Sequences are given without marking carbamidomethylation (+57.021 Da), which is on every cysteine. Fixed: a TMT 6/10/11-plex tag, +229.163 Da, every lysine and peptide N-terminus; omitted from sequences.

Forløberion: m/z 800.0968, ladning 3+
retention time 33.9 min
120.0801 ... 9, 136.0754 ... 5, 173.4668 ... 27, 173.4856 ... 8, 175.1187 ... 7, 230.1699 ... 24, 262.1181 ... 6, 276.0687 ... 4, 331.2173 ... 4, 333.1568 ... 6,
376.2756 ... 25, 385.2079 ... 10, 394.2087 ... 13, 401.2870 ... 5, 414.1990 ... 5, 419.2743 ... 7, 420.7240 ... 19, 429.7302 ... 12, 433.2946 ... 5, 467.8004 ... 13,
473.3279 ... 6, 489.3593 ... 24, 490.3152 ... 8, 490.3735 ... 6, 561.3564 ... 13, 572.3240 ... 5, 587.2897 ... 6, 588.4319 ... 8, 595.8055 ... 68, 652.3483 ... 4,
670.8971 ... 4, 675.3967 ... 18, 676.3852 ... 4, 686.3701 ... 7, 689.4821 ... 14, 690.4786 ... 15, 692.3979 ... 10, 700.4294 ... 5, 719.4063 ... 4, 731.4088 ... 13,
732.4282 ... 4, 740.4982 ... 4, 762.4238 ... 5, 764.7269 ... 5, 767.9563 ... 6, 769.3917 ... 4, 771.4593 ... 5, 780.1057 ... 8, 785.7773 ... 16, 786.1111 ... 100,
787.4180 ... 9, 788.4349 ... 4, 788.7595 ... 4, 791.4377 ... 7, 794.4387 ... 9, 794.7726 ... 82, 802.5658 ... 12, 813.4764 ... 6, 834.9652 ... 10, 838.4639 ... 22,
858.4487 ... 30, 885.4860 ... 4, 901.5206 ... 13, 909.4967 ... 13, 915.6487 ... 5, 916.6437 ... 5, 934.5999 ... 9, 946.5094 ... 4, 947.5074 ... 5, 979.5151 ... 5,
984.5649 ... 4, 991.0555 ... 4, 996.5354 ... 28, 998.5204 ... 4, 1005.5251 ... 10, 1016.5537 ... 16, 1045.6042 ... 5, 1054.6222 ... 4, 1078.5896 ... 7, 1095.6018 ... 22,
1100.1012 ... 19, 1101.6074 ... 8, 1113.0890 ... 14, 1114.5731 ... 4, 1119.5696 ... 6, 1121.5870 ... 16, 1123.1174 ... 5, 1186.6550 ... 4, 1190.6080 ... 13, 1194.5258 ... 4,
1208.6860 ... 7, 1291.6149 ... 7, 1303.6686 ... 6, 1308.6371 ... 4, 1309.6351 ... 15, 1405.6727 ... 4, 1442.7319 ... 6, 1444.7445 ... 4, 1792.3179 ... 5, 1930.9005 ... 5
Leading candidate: EAAANTAFNAIVSAYNANK (99%)
Molecular formula: C100[13C]8H170N26[15N]2O33; Error: -0.4 ppm; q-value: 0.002; Protein's organism: Chlamydomonas reinhardtii; Precursor neutral mass: 2397.269 Da; Residues whose order the peaks leave open: E1-A4
Labelled peaks:
m/z 376.28: y1
m/z 490.32: y2
m/z 561.36: y3
m/z 675.40: y4
m/z 838.46: y5
m/z 909.50: y6
m/z 996.54: y7
m/z 1095.60: y8
m/z 1208.69: y9
m/z 572.32: b4
m/z 686.37: b5
m/z 787.42: b6
m/z 858.45: b7
m/z 1005.53: b8
m/z 1119.57: b9
m/z 1190.61: b10
m/z 1303.67: b11
m/z 979.52: y7-NH3
m/z 1078.59: y8-NH3
m/z 331.22: a1
m/z 333.16: internal AFN
m/z 120.08: Imm-F
m/z 136.08: Imm-Y
m/z 230.17: tag ion

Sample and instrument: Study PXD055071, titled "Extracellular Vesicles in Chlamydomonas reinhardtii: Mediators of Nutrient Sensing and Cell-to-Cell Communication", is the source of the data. Sample: Chlamydomonas reinhardtii. The sample: material: extracellular vesicles from culture medium. enzyme=trypsin. Acquisition: HCD on Orbitrap Fusion.